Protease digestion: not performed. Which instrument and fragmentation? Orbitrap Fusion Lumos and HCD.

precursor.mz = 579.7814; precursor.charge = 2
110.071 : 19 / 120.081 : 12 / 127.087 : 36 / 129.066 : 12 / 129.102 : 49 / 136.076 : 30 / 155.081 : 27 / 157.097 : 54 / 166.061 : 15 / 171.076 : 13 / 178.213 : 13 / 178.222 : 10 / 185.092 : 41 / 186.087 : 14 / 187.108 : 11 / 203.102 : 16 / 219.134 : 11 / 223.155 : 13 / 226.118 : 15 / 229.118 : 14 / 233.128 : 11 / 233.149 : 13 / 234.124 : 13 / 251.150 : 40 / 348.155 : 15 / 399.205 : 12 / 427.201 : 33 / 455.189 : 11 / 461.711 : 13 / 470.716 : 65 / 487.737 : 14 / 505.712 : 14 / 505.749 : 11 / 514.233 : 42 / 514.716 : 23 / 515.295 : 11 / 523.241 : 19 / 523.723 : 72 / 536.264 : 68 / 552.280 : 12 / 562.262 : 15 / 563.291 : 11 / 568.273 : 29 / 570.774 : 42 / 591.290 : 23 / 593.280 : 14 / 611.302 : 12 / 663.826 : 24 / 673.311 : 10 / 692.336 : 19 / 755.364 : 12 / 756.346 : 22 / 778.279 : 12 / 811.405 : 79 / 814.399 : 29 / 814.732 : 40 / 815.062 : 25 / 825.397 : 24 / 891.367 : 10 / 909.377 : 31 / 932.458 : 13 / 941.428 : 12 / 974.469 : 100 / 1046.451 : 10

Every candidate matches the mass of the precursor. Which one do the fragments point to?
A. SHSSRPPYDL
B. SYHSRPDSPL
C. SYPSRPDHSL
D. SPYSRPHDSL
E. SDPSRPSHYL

Answer: D
Matched b and y ions per candidate: 2 for A, 2 for B, 8 for C, 12 for D and 2 for E.

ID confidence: very high, 99%
Fragment matches: imm H (110.071), imm Y (136.076), a2 (157.097), b2 (185.092), y2 (219.134), b3 (348.155), b8-H2O(2+) (461.711), b8(2+) (470.716), y8(2+) (487.737), b9(2+) (514.233), y9(2+) (536.264), a5 (563.291), y5 (568.273), prec-H2O(2+) (570.774), b5 (591.290), y7 (811.405), b7 (825.397), y8 (974.469)